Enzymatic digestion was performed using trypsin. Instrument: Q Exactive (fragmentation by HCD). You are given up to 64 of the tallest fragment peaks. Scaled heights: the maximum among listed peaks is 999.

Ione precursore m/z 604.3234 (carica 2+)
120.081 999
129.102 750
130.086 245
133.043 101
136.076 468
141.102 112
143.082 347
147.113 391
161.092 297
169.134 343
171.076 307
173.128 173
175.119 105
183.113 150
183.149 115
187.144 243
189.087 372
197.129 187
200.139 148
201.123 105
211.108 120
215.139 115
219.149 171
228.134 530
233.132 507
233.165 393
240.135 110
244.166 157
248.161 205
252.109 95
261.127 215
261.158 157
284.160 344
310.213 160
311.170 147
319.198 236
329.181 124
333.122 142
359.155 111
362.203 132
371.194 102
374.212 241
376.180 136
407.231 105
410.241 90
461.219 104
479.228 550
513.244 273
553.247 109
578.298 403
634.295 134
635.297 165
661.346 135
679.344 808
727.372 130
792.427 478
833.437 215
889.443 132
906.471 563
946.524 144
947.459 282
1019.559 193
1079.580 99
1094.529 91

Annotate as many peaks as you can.
679.344  y6
129.102  y1-H2O
906.471  y8
479.228  y4
792.427  y7
578.298  y5
147.113  y1
189.087  b2
284.160  b3-H2O
171.076  b2-H2O
161.092  a2
130.086  y1-NH3
319.198  y3
248.161  y2
1019.559  y9
311.170  int(TLN-H2O)
333.122  int(C(+57.02)AT)
889.443  b8
329.181  int(TLN)
461.219  y4-H2O
133.043  immonium C(cam)

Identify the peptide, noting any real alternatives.
- STLNLTVC(+57.02)ATK [99%]
Further peaks fit a co-eluting peptide: IFGYTIHNDK, 2+, precursor 604.31. Ions: b2 261.158, y3 376.180, y4 513.244, y6 727.372, y8 947.459, y9 1094.529